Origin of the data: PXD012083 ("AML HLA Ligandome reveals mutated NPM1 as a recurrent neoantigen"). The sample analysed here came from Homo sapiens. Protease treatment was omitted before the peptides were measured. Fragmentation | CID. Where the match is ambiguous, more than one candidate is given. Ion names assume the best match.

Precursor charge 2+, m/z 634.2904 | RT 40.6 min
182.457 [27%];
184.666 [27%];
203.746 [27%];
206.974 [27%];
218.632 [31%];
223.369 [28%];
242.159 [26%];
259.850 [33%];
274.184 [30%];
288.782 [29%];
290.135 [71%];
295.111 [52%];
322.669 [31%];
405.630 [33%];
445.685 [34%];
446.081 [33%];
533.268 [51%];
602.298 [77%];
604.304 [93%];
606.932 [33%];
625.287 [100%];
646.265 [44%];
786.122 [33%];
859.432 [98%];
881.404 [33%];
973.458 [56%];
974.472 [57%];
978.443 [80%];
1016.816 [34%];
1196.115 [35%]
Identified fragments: 290.14 (y3), 533.27 (y5), 604.30 (y6), 859.43 (y9), 973.46 (y11), 295.11 (b2), 978.44 (b10), 646.27 (b7-H2O), 625.29 (parent-H2O^2)
Shortlist: {"M[+15.9949]FGGPGTASRPSS": "high, 90%"}
Modified residues: oxidation on M1; Error: -0.0 ppm; Matched intensity: 47%; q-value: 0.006; Protein: Vimentin (VIM, P08670); Location: 14-26; Organism: Homo sapiens; Precursor neutral mass: 1266.566 Da; Residues whose order the peaks leave open: M1-F2, P5-T7, S9-R10, P11-S13